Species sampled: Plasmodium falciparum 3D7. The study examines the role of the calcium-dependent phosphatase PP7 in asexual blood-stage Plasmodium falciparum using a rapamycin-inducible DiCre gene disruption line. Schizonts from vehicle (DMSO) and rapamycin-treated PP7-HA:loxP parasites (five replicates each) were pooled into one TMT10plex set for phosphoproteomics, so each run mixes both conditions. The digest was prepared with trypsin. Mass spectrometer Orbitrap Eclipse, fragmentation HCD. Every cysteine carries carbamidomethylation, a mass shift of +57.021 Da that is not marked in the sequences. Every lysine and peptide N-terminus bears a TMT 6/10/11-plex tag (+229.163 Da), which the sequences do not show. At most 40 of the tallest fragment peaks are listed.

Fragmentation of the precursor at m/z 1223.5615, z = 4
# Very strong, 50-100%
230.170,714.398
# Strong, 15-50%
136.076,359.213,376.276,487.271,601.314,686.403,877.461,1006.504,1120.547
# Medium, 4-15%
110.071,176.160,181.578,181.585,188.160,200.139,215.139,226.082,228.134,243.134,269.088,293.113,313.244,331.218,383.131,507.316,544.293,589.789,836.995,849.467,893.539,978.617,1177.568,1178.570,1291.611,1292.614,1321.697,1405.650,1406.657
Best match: EQGGLYENGNNIEIVGEENIES(ph)DIS(ph)S(ph)KDT(ph)NKMK, probability 0.70
Assigned peaks: y1 376.276, y2 507.316, y4 978.617, b1 359.213, b2 487.271, b3 544.293, b4 601.314, b5 714.398, b6 877.461, b7 1006.504, b8 1120.547, b9 1177.568, b10 1291.611, b11 1405.650, a1 331.218, a5 686.403, a6 849.467, int. NI-28 200.139, int. IE-28 215.139, int. NI 228.134, int. IE 243.134, int. YE 293.113, imm. Y 136.076, whole tag 230.170, b9 M+1 1178.570, b10 M+1 1292.614